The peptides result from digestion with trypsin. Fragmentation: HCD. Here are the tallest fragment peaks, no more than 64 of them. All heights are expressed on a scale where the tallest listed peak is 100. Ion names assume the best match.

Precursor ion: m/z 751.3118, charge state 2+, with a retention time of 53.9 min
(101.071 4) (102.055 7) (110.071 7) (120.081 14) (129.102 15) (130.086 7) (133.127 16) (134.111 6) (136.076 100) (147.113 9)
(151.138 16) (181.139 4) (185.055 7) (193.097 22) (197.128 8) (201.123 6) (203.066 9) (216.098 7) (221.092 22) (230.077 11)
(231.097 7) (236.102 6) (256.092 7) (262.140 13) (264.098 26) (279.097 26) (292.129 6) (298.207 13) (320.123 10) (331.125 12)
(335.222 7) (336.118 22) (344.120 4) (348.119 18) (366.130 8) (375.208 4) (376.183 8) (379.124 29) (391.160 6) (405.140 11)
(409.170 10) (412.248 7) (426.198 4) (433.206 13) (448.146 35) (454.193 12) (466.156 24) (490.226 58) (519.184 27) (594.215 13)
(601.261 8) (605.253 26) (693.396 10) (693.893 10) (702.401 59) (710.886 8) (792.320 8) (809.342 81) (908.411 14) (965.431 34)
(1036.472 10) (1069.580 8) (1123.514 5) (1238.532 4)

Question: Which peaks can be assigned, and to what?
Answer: imm. F 120.08, y1-18 129.10, y1-17 130.09, imm. Y 136.08, y1 147.11, int DS-18 185.06, int DS 203.07, int SAG 216.10, int ND 230.08, a2 236.10, y2 262.14, b2 264.10, int YD 279.10, int GFD 320.12, int DSAG 331.13, int DGGN 344.12, int YDS-18 348.12, int YDS 366.13, y3 376.18, b3 379.12, y4 433.21, b4-18 448.15, b4 466.16, y5 490.23, b5-18 519.18, b6 594.22, y6 605.25, y8-17 792.32, y8 809.34, y9 908.41, y10 965.43, y11 1036.47, y13 1238.53

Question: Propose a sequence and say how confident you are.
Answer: (+43.01)-GYDSAGVGFDGGNDK - 99%